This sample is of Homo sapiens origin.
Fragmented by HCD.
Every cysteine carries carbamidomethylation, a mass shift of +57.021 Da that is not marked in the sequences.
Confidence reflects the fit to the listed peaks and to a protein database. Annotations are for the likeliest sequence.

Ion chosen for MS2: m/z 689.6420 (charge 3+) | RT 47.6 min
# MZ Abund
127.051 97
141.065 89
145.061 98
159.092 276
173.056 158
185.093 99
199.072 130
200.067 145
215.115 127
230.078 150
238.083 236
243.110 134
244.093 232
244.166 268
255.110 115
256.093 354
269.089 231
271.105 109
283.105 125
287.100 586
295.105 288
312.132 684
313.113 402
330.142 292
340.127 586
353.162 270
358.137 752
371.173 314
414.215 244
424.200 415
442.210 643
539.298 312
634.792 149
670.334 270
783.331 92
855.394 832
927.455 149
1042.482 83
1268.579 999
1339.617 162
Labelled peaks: 1268.579 -> y11; 855.394 -> y15²⁺; 358.137 -> b5; 442.210 -> internal-APSW; 287.100 -> b4; 340.127 -> b5-H2O; 371.173 -> internal-PSW; 539.298 -> y5; 330.142 -> a5; 159.092 -> immonium W; 353.162 -> internal-PSW-H2O; 670.334 -> y6; 244.166 -> y2; 269.089 -> b4-H2O; 1339.617 -> y12; 173.056 -> b2; 230.078 -> b3; 634.792 -> y11²⁺; 927.455 -> y8; 243.110 -> internal-GGGA; 185.093 -> internal-PS; 145.061 -> a2; 1042.482 -> y9
Peptide: DGGGAPSWAPEDAWMGTHPK - confident
Modifications: none
Molecular formula: C91H127N25O29S
Backbone bonds with an ion: 11 of 19
Protein match: tRNA-splicing endonuclease subunit Sen15 (TSEN15, Q8WW01)
Position in protein: 26-45
Measured neutral mass: 2065.904 Da